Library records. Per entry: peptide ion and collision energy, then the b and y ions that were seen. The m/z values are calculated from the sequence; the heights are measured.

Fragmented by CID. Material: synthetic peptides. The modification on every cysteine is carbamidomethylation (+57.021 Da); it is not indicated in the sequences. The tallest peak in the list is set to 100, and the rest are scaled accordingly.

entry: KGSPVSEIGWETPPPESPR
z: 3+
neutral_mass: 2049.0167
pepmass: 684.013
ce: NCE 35
ms2:
  235.142: 1  # b5++
  272.172: 3  # y2
  273.156: 1  # b3
  293.153: 3  # y5++
  341.680: 19  # y6++
  343.179: 2  # b7++
  359.204: 10  # y3
  370.208: 1  # b4
  390.206: 100  # y7++
  428.232: 1  # b9++
  440.730: 22  # y8++
  469.277: 2  # b5
  488.246: 4  # y4
  505.251: 2  # y9++
  521.272: 11  # b10++
  556.309: 3  # b6
  585.299: 29  # y5
  585.793: 29  # b11++
  598.291: 5  # y10++
  626.801: 3  # y11++
  636.317: 95  # b12++
  682.352: 5  # y6
  683.344: 1  # y12++
  685.352: 1  # b7
  733.370: 2  # b14++
  779.405: 81  # y7
  791.381: 1  # y14++
  798.436: 11  # b8
  840.915: 1  # y15++
  846.417: 7  # b16++
  855.457: 12  # b9
  880.452: 17  # y8
  889.441: 1  # y16++
  889.933: 4  # b17++
  938.460: 1  # b18++
  961.468: 1  # y18++
  1009.495: 4  # y9
  1041.536: 16  # b10
  1170.579: 12  # b11
  1195.574: 1  # y10
  1252.596: 1  # y11
  1271.627: 27  # b12
  1368.679: 1  # b13

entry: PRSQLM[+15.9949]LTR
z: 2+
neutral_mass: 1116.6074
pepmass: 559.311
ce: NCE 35
ms2:
  175.119: 100  # y1
  235.130: 12  # b4++
  254.161: 48  # b2
  276.167: 35  # y2
  325.189: 12  # y5++
  341.193: 19  # b3
  365.189: 15  # b6++
  389.218: 33  # y6++
  389.251: 33  # y3
  421.731: 23  # b7++
  469.252: 31  # b4
  472.255: 56  # b8++
  510.785: 44  # y8++
  536.286: 63  # y4
  582.336: 13  # b5
  649.370: 23  # y5
  729.371: 96  # b6
  777.429: 19  # y6
  842.455: 55  # b7
  864.461: 84  # y7
  943.503: 51  # b8
  1020.562: 5  # y8

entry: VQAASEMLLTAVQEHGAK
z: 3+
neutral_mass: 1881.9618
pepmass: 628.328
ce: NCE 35
ms2:
  228.134: 6  # b2
  275.171: 1  # y3
  299.171: 3  # b3
  335.169: 1  # y6++
  370.208: 1  # b4
  412.230: 1  # y4
  420.222: 1  # y8++
  457.241: 1  # b5
  527.288: 1  # y10++
  541.273: 2  # y5
  586.283: 1  # b6
  649.350: 1  # y12++
  669.331: 2  # y6
  717.324: 1  # b7
  757.388: 11  # y14++
  768.400: 2  # y7
  792.906: 17  # y15++
  804.906: 2  # b15++
  828.425: 100  # y16++
  830.408: 2  # b8
  833.417: 1  # b16++
  839.437: 2  # y8
  868.935: 2  # b17++
  892.454: 3  # y17++
  940.485: 1  # y9
  943.492: 1  # b9
  1044.539: 1  # b10
  1053.569: 1  # y10
  1115.577: 1  # b11
  1297.693: 1  # y12
  1342.703: 1  # b13

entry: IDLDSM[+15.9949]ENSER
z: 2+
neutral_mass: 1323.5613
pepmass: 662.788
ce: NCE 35
ms2:
  229.118: 15  # b2
  304.162: 5  # y2
  317.643: 1  # y5++
  342.202: 9  # b3
  391.161: 19  # y6++
  391.194: 19  # y3
  434.677: 7  # y7++
  457.229: 21  # b4
  492.190: 2  # y8++
  505.237: 22  # y4
  544.261: 5  # b5
  548.732: 100  # y9++
  606.246: 13  # y10++
  634.279: 28  # y5
  691.297: 7  # b6
  781.315: 21  # y6
  820.339: 8  # b7
  868.346: 66  # y7
  934.382: 10  # b8
  983.373: 63  # y8
  1021.414: 3  # b9
  1096.458: 28  # y9
  1150.457: 6  # b10
  1211.484: 9  # y10

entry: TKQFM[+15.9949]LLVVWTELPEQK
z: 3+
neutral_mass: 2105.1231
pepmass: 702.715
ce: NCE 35
ms2:
  230.150: 1  # b2
  251.137: 1  # y4++
  253.142: 1  # b4++
  275.171: 2  # y2
  358.208: 1  # b3
  372.200: 1  # y6++
  383.202: 1  # b6++
  404.214: 2  # y3
  422.724: 2  # y7++
  489.278: 6  # b8++
  501.267: 88  # y4
  505.277: 1  # b4
  515.764: 6  # y8++
  538.812: 11  # b9++
  565.298: 5  # y9++
  614.351: 18  # y5
  631.852: 15  # b10++
  652.312: 4  # b5
  671.374: 6  # y11++
  682.376: 22  # b11++
  727.916: 1  # y12++
  743.393: 15  # y6
  746.897: 25  # b12++
  765.396: 3  # b6
  801.434: 1  # y13++
  803.439: 100  # b13++
  844.441: 15  # y7
  851.965: 3  # b14++
  878.480: 4  # b7
  916.487: 5  # b15++
  938.997: 1  # y15++
  977.549: 8  # b8
  1030.520: 10  # y8
  1076.617: 9  # b9
  1129.589: 2  # y9
  1228.657: 1  # y10
  1262.697: 1  # b10
  1363.744: 1  # b11
  1492.787: 1  # b12

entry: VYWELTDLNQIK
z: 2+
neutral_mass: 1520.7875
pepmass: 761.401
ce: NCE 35
ms2:
  260.197: 11  # y2
  263.139: 7  # b2
  388.255: 12  # y3
  416.232: 1  # y7++
  449.218: 12  # b3
  472.774: 1  # y8++
  502.298: 68  # y4
  537.295: 1  # y9++
  578.261: 28  # b4
  615.382: 26  # y5
  630.335: 87  # y10++
  691.345: 73  # b5
  711.867: 11  # y11++
  730.409: 72  # y6
  792.393: 22  # b6
  831.457: 100  # y7
  907.420: 22  # b7
  944.541: 42  # y8
  1020.504: 45  # b8
  1073.584: 31  # y9
  1134.547: 14  # b9
  1259.663: 30  # y10
  1262.605: 22  # b10
  1375.689: 36  # b11
  1422.726: 1  # y11

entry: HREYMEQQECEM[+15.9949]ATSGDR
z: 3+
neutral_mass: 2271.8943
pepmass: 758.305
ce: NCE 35
ms2:
  212.109: 1  # b3++
  268.127: 1  # y5++
  290.146: 7  # y2
  293.640: 2  # b4++
  294.167: 15  # b2
  347.167: 18  # y3
  359.160: 6  # b5++
  377.163: 2  # y7++
  423.682: 27  # b6++
  434.199: 62  # y4
  441.685: 2  # y8++
  487.711: 41  # b7++
  521.700: 20  # y9++
  535.247: 88  # y5
  551.740: 91  # b8++
  586.221: 33  # y10++
  586.273: 33  # b4
  606.284: 89  # y6
  616.262: 90  # b9++
  650.251: 18  # y11++
  696.277: 86  # b10++
  714.280: 16  # y12++
  717.314: 43  # b5
  753.320: 3  # y7
  760.798: 4  # b11++
  778.801: 3  # y13++
  844.321: 7  # y14++
  846.356: 63  # b6
  869.835: 90  # b13++
  882.362: 58  # y8
  920.358: 57  # b14++
  925.853: 4  # y15++
  963.874: 21  # b15++
  974.415: 56  # b7
  992.385: 4  # b16++
  1042.393: 100  # y9
  1102.474: 28  # b8
  1171.435: 47  # y10
  1231.516: 23  # b9
  1299.494: 15  # y11
  1391.547: 3  # b10
  1427.553: 3  # y12
  1520.589: 4  # b11
  1556.595: 1  # y13
  1667.625: 1  # b12
  1687.636: 1  # y14
  1738.662: 1  # b13

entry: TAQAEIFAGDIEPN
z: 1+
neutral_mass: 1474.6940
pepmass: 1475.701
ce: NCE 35
ms2:
  472.240: 1  # y4
  501.230: 1  # b5
  587.267: 1  # y5
  614.314: 4  # b6
  644.289: 1  # y6
  715.326: 3  # y7
  761.383: 5  # b7
  832.420: 11  # b8
  862.394: 6  # y8
  889.441: 4  # b9
  975.478: 2  # y9
  1004.468: 21  # b10
  1104.521: 1  # y10
  1117.552: 37  # b11
  1175.558: 3  # y11
  1246.595: 100  # b12
  1303.616: 1  # y12
  1343.648: 2  # b13
  1374.654: 1  # y13

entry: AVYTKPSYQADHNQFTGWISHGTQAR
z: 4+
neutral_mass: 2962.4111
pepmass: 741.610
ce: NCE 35
ms2:
  238.135: 1  # y4++
  246.156: 1  # y2
  252.796: 1  # y7+++
  266.646: 1  # y5++
  290.491: 1  # y8+++
  334.176: 2  # b3
  335.175: 5  # y6++
  352.518: 1  # y9+++
  374.205: 1  # b7++
  374.215: 1  # y3
  378.691: 7  # y7++
  405.207: 1  # y11+++
  435.224: 9  # b4
  435.233: 9  # y8++
  454.230: 1  # y12+++
  454.554: 1  # b12+++
  455.737: 1  # b8++
  475.262: 3  # y4
  519.766: 1  # b9++
  528.273: 3  # y9++
  532.284: 22  # y5
  535.255: 1  # b14+++
  555.285: 2  # b10++
  556.783: 3  # y10++
  563.319: 2  # b5
  580.617: 18  # y15+++
  584.278: 1  # b15+++
  607.307: 4  # y11++
  618.959: 2  # y16+++
  642.638: 2  # y17+++
  660.372: 1  # b6
  669.343: 24  # y6
  680.841: 4  # y12++
  681.328: 6  # b12++
  685.324: 1  # y18+++
  736.688: 1  # b19+++
  738.349: 1  # b13++
  744.871: 1  # y13++
  747.404: 1  # b7
  756.375: 25  # y7
  768.690: 4  # y20+++
  801.040: 100  # y21+++
  801.892: 81  # y14++
  843.739: 16  # y22+++
  869.459: 8  # y8
  870.422: 12  # y15++
  875.913: 2  # b15++
  877.421: 20  # y23+++
  910.467: 1  # b8
  926.437: 10  # b16++
  927.935: 5  # y16++
  930.440: 2  # b25+++
  954.947: 8  # b17++
  963.454: 5  # y17++
  1027.483: 3  # y18++
  1047.987: 13  # b18++
  1055.538: 3  # y9
  1104.529: 6  # b19++
  1109.015: 1  # y19++
  1109.563: 1  # b10
  1112.560: 2  # y10
  1148.045: 5  # b20++
  1152.531: 1  # y20++
  1201.057: 4  # y21++
  1213.607: 2  # y11
  1216.575: 1  # b21++
  1224.589: 4  # b11
  1265.104: 1  # y22++
  1295.609: 1  # b23++
  1315.628: 1  # y23++
  1360.676: 1  # y12
  1361.648: 1  # b12
  1475.691: 1  # b13
  1488.734: 1  # y13
  1602.777: 1  # y14
  1739.836: 1  # y15